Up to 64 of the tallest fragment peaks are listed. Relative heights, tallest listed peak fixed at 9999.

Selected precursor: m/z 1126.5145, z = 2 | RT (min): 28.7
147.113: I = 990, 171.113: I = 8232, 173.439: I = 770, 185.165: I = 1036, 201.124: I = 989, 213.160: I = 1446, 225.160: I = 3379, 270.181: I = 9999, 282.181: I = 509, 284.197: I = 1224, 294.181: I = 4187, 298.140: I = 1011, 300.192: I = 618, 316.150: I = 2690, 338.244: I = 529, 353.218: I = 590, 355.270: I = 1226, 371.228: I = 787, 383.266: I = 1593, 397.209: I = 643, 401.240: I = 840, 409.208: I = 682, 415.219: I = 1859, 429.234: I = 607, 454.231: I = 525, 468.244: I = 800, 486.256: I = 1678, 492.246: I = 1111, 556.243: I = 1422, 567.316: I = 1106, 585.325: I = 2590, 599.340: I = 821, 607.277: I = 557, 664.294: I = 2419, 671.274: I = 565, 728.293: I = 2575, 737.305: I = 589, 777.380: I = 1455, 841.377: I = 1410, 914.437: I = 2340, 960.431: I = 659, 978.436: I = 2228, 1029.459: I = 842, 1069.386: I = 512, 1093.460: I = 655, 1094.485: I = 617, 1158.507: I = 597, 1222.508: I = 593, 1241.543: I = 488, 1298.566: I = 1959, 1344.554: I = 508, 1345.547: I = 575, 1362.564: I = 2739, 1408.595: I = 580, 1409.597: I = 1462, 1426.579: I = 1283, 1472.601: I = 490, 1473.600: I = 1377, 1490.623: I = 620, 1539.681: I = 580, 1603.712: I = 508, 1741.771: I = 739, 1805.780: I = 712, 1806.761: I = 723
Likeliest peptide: VAVLSDIQGM(ox)EDHLGDM(ox)DFK (confidence 99%)
Mods: oxidation on M10 and oxidation on M17
Molecular formula: C95H150N24O35S2
Monoisotopic mass: 2251.0137 Da
Share of listed intensity explained: 74%
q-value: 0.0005
Protein: Polyribonucleotide nucleotidyltransferase (pnp, Q18BI4)
Species: Clostridioides difficile
Fragment annotation:
147.113: I = 990 <y1>, 171.113: I = 8232 <b2>, 173.439: I = 770 <none>, 185.165: I = 1036 <internal VL-28>, 201.124: I = 989 <internal LS>, 213.160: I = 1446 <internal VL>, 225.160: I = 3379 <none>, 270.181: I = 9999 <b3>, 282.181: I = 509 <internal VLS-18>, 284.197: I = 1224 <internal AVL>, 294.181: I = 4187 <y2>, 298.140: I = 1011 <internal LSD-18>, 300.192: I = 618 <internal VLS>, 316.150: I = 2690 <internal LSD>, 338.244: I = 529 <none>, 353.218: I = 590 <none>, 355.270: I = 1226 <a4>, 371.228: I = 787 <internal AVLS>, 383.266: I = 1593 <b4>, 397.209: I = 643 <none>, 401.240: I = 840 <none>, 409.208: I = 682 <y3>, 415.219: I = 1859 <internal VLSD>, 429.234: I = 607 <internal LSDI>, 454.231: I = 525 <none>, 468.244: I = 800 <none>, 486.256: I = 1678 <none>, 492.246: I = 1111 <y4-64>, 556.243: I = 1422 <y4>, 567.316: I = 1106 <b6-18>, 585.325: I = 2590 <b6>, 599.340: I = 821 <none>, 607.277: I = 557 <y5-64>, 664.294: I = 2419 <y6-64>, 671.274: I = 565 <y5>, 728.293: I = 2575 <y6>, 737.305: I = 589 <none>, 777.380: I = 1455 <y7-64>, 841.377: I = 1410 <y7>, 914.437: I = 2340 <y8-64>, 960.431: I = 659 <y8-18>, 978.436: I = 2228 <y8>, 1029.459: I = 842 <y9-64>, 1069.386: I = 512 <none>, 1093.460: I = 655 <y9>, 1094.485: I = 617 <none>, 1158.507: I = 597 <y10-64>, 1222.508: I = 593 <y10>, 1241.543: I = 488 <none>, 1298.566: I = 1959 <none>, 1344.554: I = 508 <none>, 1345.547: I = 575 <none>, 1362.564: I = 2739 <y12-64>, 1408.595: I = 580 <none>, 1409.597: I = 1462 <none>, 1426.579: I = 1283 <none>, 1472.601: I = 490 <none>, 1473.600: I = 1377 <none>, 1490.623: I = 620 <y13-64>, 1539.681: I = 580 <none>, 1603.712: I = 508 <y14-64>, 1741.771: I = 739 <none>, 1805.780: I = 712 <none>, 1806.761: I = 723 <none>

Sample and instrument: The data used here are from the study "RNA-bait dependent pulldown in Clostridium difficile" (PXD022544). Sample from Clostridioides difficile 630. RNA-binding proteins of Clostridium difficile strain 630 were captured from cell lysate with biotinylated bait RNAs on streptavidin beads and identified by mass spectrometry. Sample conditions: strain: 630; material: cell lysate; extract: RNA-bait pull-down eluate (streptavidin beads). Proteins were cut into peptides with trypsin. Fragmentation by HCD; spectra measured on Orbitrap Fusion.